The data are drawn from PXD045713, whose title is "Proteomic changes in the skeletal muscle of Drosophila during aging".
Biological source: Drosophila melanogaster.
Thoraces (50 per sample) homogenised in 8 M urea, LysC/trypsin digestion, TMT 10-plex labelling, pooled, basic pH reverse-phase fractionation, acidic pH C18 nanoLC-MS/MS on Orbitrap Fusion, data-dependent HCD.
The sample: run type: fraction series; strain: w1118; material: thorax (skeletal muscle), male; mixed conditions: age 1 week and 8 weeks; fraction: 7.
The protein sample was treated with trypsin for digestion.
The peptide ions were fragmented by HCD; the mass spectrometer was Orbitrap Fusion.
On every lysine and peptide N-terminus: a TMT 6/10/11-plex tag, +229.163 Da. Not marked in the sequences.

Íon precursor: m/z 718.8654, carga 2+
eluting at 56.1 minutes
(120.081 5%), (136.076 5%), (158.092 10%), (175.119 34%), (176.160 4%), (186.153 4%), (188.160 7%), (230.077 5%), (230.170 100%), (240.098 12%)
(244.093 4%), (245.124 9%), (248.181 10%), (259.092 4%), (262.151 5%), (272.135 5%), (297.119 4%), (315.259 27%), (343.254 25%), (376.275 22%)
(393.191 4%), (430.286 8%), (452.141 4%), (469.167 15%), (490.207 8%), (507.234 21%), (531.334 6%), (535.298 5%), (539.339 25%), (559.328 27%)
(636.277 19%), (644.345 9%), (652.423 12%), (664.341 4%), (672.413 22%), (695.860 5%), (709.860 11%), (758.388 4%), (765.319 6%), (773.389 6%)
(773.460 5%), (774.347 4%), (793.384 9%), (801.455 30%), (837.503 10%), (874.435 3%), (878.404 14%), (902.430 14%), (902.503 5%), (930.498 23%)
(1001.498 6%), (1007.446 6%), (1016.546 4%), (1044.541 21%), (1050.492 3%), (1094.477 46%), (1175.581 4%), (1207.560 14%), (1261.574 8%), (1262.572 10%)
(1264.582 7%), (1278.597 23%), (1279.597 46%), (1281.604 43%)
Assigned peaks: 158.092 = y1-NH3 | 175.119 = y1 | 230.170 = whole tag | 244.093 = internal EN | 245.124 = y2-NH3 | 259.092 = internal EE | 262.151 = y2 | 315.259 = a1 | 343.254 = b1 | 393.191 = y3 | 430.286 = b2 | 490.207 = y4-NH3 | 507.234 = y4 | 531.334 = a3 | 559.328 = b3 | 636.277 = y5 | 672.413 = b4 | 709.860 = precursor-H2O++ | 765.319 = y6 | 773.460 = a5 | 801.455 = b5 | 878.404 = y7 | 902.503 = a6 | 930.498 = b6 | 1007.446 = y8 | 1016.546 = a7 | 1044.541 = b7 | 1094.477 = y9 | 1175.581 = b8
Proposed sequence: ISELEENMSR
Match confidence: very high, 99%
Monoisotopic mass: 1435.7180 Da
Precursor mass error: -1.2 ppm
Intensity explained: 58%
Cleavages seen: 9 of 9
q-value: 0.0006
Protein: Liprin-alpha, isoform E (Liprin-alpha, M9PCD4)
Position in protein: 287-296
Measured neutral mass: 1435.716 Da
Stretches of unproven order: none